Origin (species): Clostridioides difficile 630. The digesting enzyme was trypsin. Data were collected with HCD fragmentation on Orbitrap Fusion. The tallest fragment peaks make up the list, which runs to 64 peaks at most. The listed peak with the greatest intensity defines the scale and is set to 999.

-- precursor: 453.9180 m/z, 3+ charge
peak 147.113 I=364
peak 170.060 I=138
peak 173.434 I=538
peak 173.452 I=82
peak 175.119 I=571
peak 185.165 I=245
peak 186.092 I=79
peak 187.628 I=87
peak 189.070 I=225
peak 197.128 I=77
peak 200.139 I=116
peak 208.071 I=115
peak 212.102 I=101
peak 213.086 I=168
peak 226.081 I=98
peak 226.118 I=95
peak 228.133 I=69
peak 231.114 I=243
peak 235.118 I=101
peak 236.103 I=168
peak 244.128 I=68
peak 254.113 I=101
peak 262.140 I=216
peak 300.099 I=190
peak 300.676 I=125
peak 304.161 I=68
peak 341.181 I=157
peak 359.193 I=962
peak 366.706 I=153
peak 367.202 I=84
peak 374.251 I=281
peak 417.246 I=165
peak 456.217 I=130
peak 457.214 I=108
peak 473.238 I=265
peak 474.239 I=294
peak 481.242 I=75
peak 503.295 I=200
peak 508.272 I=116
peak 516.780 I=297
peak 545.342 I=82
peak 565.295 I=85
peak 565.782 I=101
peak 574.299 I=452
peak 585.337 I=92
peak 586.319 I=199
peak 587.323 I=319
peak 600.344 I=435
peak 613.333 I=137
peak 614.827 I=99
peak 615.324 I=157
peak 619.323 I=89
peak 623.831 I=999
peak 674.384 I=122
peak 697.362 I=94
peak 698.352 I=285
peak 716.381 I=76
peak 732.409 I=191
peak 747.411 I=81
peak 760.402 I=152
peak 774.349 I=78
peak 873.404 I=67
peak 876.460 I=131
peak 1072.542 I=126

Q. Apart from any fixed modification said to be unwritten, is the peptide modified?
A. None.

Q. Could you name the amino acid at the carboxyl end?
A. Arginine, i.e. R.

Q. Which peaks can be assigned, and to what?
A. 623.831 is y10^2, 175.119 is y1, 574.299 is y9^2, 600.344 is y5, 516.780 is y8^2, 374.251 is y3, 185.165 is a2, 503.295 is y4, 732.409 is a6, 615.324 is y10-17^2, 760.402 is b6, 613.333 is b5, 876.460 is y7, 300.676 is y5^2, 508.272 is y8-17^2, 565.782 is y9-17^2, 614.827 is y10-18^2, 585.337 is a5, 187.628 is y3^2, 565.295 is y9-18^2, 747.411 is y6

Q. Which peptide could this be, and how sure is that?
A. IVDREFPEAKR
Confidence: confident
Also possible: none in contention

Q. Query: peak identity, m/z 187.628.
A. The m/z 187.628 peak is y3^2, meaning the last 3 residues (AKR), charge 2+.

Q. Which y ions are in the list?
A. y1, y3, y4, y5, y6, y7, y8, y9 and y10.

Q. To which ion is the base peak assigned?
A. The m/z 623.831 peak is y10^2, meaning the last 10 residues (VDREFPEAKR), charge 2+.